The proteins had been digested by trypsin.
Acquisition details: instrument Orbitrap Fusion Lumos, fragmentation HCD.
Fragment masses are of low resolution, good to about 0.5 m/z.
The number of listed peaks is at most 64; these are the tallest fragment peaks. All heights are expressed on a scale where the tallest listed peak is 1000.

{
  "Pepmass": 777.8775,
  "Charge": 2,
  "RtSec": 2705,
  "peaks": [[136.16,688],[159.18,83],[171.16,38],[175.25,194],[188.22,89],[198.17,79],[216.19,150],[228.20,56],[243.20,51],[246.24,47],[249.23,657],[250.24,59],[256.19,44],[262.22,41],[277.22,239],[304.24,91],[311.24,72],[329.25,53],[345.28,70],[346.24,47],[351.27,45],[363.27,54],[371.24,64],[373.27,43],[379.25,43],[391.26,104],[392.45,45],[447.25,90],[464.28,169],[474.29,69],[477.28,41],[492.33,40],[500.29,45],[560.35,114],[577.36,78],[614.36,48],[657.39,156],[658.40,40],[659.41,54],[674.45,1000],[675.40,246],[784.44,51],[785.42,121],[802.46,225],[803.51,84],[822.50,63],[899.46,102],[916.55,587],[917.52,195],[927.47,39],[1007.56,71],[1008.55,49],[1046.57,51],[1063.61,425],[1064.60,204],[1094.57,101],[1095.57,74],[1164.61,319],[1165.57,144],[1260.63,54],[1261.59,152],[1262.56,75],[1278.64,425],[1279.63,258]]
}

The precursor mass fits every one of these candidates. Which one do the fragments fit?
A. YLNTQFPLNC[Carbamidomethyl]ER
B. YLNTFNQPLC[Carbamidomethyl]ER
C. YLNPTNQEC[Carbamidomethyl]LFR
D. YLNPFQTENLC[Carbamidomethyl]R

Answer: B (YLNTFNQPLC[Carbamidomethyl]ER). Matched b and y ions per candidate: 9 for A, 13 for B, 5 for C and 5 for D.

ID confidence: confident
Ions assigned: 175.25 = y1; 304.24 = y2; 464.28 = y3; 577.36 = y4; 674.45 = y5; 802.46 = y6; 916.55 = y7; 1063.61 = y8; 1164.61 = y9; 1278.64 = y10; 277.22 = b2; 391.26 = b3; 492.33 = b4; 447.25 = y3-NH3; 560.35 = y4-NH3; 657.39 = y5-NH3; 784.44 = y6-H2O; 785.42 = y6-NH3; 899.46 = y7-NH3; 1046.57 = y8-NH3; 1260.63 = y10-H2O; 1261.59 = y10-NH3; 373.27 = b3-H2O; 474.29 = b4-H2O; 249.23 = a2; 363.27 = a3; 658.40 = y5-NH3 isotope; 675.40 = y5 isotope; 803.51 = y6 isotope; 917.52 = y7 isotope; 1064.60 = y8 isotope; 1165.57 = y9 isotope; 1262.56 = y10-NH3 isotope; 1279.63 = y10 isotope